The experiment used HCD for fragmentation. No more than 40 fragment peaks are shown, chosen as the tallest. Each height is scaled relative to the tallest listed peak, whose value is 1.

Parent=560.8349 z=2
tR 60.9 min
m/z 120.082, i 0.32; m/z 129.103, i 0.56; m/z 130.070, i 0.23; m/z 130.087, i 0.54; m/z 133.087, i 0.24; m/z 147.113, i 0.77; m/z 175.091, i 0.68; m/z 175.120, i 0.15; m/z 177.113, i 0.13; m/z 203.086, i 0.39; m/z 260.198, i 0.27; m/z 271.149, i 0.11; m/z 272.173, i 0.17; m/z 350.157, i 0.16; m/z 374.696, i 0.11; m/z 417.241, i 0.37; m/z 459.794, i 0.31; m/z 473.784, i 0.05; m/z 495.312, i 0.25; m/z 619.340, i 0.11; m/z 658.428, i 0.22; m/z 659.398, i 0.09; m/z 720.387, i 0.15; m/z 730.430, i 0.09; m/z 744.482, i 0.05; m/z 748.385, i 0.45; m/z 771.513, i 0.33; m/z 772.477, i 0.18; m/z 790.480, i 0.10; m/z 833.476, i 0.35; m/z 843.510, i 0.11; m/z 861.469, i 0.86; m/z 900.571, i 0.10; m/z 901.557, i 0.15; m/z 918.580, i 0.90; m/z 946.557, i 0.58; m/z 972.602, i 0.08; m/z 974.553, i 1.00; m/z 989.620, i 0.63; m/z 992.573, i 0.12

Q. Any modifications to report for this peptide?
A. The answer is no.

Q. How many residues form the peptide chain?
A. The peptide has 9 residues.

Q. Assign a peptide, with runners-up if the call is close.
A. MAFLRELLK, probability 99%

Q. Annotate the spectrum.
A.
ion	m/z
Imm-F	120.082
y_1-H2O+	129.103
y_1-NH3+	130.087
y_1+	147.113
a_2+	175.091
b_2+	203.086
y_2+	260.198
b_3+	350.157
b_6++	374.696
y_7++	459.794
y_8++	495.312
b_5+	619.340
y_5+	658.428
a_6+	720.387
b_6+	748.385
y_6+	771.513
a_7+	833.476
b_7+	861.469
y_7-H2O+	900.571
y_7-NH3+	901.557
y_7+	918.580
a_8+	946.557
b_8+	974.553
y_8+	989.620

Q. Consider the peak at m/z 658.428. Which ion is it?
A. m/z 658.428 is identified as y_5+, representing the last 5 residues (RELLK), charge 1+.

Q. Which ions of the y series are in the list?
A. y1, y2, y5, y6, y7 and y8.

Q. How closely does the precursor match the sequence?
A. Computed m/z 560.8310, giving +7.0 ppm error.

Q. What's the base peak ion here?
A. Assignment for m/z 974.553: b_8+, i.e. the first 8 residues (MAFLRELL), charge 1+.